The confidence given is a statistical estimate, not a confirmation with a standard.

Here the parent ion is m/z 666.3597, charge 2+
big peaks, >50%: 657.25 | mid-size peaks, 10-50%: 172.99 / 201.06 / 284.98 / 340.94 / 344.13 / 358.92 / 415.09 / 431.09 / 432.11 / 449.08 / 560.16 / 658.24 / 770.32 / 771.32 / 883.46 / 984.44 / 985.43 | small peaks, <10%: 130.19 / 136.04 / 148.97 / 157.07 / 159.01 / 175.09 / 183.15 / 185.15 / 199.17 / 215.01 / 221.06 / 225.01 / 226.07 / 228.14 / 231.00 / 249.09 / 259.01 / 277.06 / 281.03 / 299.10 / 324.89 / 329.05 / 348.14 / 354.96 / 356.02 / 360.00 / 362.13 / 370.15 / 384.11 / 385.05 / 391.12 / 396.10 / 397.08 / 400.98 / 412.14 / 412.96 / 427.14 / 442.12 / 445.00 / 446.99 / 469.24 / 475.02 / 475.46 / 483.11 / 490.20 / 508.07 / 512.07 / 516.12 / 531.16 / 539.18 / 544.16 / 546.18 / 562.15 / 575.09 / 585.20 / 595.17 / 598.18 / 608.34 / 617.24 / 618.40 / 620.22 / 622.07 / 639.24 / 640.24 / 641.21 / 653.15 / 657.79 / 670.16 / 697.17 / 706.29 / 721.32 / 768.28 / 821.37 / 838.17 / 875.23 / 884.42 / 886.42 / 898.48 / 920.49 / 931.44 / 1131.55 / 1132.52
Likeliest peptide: AEFTLIPQWAR, probability 99%
Mods: none
Mass error: +1.1 ppm
Matched intensity: 32%
Backbone bonds with an ion: 7 of 10
Protein match: Extracellular solute-binding protein, family 1 (Tery_4188, Q10X32)
Species: Trichodesmium erythraeum
Fragment matches: [(159.01, "immonium W"), (172.99, "a2"), (175.09, "y1"), (201.06, "b2"), (348.14, "b3"), (415.09, "y3-NH3"), (431.09, "b4-H2O"), (432.11, "y3"), (449.08, "b4"), (544.16, "b5-H2O"), (560.16, "y4"), (562.15, "b5"), (639.24, "y5-H2O"), (640.24, "y5-NH3"), (770.32, "y6"), (771.32, "y6 iso1"), (883.46, "y7"), (884.42, "y7 iso1"), (984.44, "y8"), (985.43, "y8 iso1"), (1131.55, "y9"), (1132.52, "y9 iso1")]

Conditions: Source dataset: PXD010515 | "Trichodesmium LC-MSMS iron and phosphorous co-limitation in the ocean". Sample source (organism): Trichodesmium erythraeum IMS101. Sample details: strain: IMS101. Digestion: trypsin. Mass spectrometer used: Orbitrap Fusion. Fragments were measured at unit resolution, so match them within 0.5 m/z.